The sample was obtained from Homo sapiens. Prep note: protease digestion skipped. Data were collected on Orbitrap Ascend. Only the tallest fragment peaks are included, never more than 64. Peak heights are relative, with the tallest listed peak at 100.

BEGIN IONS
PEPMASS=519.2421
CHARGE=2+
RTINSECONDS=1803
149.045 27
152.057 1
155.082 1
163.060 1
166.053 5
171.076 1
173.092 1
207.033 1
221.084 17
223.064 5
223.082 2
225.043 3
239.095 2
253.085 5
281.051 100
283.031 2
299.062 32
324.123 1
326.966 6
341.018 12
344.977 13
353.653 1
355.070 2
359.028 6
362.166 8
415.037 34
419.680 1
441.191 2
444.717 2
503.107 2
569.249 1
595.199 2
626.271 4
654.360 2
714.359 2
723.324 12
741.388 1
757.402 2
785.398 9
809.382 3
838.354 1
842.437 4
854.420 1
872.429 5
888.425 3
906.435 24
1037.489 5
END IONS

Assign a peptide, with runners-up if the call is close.
MPSRELASM[Oxidation]
Estimated probability: 99%
Alternatives: none found

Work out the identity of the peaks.
y1 = 166.053; y2 = 253.085; y3 = 324.123; y7 = 809.382; y8 = 906.435; b6 = 714.359; b7 = 785.398; b8 = 872.429; y8-CH4SO = 842.437; y8-H2O = 888.425; y8-H2O²⁺ = 444.717; b8-H2O = 854.420; a7 = 757.402

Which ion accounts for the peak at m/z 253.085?
Peak m/z 253.085 -> y2: the last 2 residues (SM), charge 1+.

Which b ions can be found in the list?
b6, b7 and b8.